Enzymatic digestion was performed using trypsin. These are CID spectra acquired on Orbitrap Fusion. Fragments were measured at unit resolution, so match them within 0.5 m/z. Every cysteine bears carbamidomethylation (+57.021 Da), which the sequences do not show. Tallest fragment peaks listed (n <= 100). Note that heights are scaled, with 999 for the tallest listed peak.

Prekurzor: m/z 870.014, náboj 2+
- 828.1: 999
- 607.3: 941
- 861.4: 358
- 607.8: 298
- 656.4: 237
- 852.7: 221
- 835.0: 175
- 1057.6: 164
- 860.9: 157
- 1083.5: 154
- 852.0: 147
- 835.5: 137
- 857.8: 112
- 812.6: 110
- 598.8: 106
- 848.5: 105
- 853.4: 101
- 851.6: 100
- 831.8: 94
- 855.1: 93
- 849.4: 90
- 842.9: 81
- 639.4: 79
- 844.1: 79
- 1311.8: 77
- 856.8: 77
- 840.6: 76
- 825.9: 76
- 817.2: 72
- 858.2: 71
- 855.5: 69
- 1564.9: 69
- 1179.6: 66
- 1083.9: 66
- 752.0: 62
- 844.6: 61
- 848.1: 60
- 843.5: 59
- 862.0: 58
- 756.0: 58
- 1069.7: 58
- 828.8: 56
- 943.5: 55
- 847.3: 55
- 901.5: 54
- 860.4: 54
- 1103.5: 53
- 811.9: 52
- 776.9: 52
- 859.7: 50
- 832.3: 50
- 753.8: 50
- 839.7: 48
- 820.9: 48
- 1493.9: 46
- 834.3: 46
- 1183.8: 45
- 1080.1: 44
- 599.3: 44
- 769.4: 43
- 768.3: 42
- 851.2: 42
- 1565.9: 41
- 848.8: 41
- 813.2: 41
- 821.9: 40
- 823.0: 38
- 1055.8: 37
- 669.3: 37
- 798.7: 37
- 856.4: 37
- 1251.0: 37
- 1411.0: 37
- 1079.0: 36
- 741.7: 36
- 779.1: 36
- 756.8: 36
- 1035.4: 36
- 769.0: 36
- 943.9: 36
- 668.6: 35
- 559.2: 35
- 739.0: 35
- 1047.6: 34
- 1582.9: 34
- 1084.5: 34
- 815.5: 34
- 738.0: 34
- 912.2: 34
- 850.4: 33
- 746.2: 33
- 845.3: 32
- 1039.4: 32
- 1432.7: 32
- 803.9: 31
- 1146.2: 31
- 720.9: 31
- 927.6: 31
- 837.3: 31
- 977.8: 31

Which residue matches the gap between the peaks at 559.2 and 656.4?
A difference of 97.2 is observed; it matches proline (P), residue mass 97.1.

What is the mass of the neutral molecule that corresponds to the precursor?
Applying (m/z − 1.00728) × 2 yields 1738.013 Da.

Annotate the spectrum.
y5 559.2
y6 656.4
y7 769.4
y9 943.5
y10 1057.6
y11 2+ 607.3
b10 1083.5
b14 1493.9
b15 1564.9
parent-H2O 2+ 861.4
b15 isotope 1565.9

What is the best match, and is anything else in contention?
IVVVDRNSSLPSLIAR (high, 99%)

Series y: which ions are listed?
y5, y6, y7, y9, y10 and y11.